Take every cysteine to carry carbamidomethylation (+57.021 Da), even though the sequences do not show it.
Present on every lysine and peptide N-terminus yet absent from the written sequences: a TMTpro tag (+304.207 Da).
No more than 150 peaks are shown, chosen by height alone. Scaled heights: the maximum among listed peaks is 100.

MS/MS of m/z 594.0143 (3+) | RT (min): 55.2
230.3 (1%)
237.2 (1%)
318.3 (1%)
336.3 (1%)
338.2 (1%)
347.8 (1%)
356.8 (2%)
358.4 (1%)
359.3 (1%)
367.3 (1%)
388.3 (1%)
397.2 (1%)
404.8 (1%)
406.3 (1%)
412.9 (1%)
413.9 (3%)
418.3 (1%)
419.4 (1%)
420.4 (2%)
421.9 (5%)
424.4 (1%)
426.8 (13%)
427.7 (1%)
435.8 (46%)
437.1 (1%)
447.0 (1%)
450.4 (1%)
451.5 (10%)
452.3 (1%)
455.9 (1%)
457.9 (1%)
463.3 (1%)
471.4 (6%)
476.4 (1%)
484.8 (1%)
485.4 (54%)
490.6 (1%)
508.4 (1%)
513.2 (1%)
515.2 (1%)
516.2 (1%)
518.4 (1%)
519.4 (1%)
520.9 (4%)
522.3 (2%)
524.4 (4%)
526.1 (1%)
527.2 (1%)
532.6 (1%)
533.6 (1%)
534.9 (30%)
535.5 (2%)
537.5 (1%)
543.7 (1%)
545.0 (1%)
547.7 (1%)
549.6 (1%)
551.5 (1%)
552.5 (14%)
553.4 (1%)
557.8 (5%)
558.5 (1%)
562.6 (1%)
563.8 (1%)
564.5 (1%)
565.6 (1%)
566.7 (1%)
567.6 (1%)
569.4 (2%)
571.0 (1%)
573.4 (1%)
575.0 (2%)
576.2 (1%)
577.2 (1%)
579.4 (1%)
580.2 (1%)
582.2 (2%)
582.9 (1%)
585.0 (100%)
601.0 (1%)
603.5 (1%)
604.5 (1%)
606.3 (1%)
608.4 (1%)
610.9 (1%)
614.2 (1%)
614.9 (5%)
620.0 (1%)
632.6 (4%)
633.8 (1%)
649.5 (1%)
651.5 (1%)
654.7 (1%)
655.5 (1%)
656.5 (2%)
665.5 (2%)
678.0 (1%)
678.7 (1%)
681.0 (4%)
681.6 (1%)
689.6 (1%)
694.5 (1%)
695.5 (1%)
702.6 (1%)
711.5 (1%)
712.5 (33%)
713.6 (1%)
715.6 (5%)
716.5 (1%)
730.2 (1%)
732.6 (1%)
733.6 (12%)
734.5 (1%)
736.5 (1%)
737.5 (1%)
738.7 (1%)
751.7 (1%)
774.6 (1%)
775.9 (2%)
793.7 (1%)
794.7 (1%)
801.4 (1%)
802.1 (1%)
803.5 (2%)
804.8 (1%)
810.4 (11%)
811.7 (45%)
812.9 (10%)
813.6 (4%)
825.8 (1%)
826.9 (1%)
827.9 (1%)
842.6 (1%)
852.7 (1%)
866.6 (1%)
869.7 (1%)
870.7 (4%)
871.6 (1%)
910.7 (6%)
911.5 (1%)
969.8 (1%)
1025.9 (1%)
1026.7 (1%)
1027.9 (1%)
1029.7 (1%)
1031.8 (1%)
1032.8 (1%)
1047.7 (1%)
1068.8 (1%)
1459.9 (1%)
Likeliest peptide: DVITHVVCTK 0.99
Mods: only the fixed ones; Backbone bonds with an ion: 8 of 9; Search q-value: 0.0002; Protein match: Peptidylprolyl isomerase domain and WD repeat-containing protein 1 (PPWD1, Q96BP3); Location: 91-100; Precursor neutral mass: 1779.021 Da
Fragment annotation: 451.5 = y1 +K | 552.5 = y2 +T | 712.5 = y3 +C | 356.8 = y3^2+ | 811.7 = y4 +V | 910.7 = y5 +V | 524.4 = y6^2+ +H | 681.0 = y9^2+ +VIT | 420.4 = b1 +D | 632.6 = b3 +VI | 733.6 = b4 +T | 870.7 = b5 +H | 435.8 = b5^2+ | 485.4 = b6^2+ +V | 534.9 = b7^2+ +V | 614.9 = b8^2+ +C | 665.5 = b9^2+ +T | 715.6 = b4-H2O | 426.8 = b5-H2O^2+ | 656.5 = b9-H2O^2+ | 452.3 = y1 isotope | 553.4 = y2 isotope | 713.6 = y3 isotope | 716.5 = b4-H2O isotope | 734.5 = b4 isotope | 812.9 = y4 isotope | 871.6 = b5 isotope | 911.5 = y5 isotope

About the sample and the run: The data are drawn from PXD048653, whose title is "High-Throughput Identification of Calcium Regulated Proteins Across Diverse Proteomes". Species sampled: Homo sapiens. Conditions of this sample: strain: HEK293T; material: cell lysate, soluble fraction after heating; treatment: thermal gradient 42-62 °C (PISA). Digested with trypsin. These are CID spectra acquired on Orbitrap Eclipse. Low-resolution MS/MS; allow 0.5 m/z on fragment masses.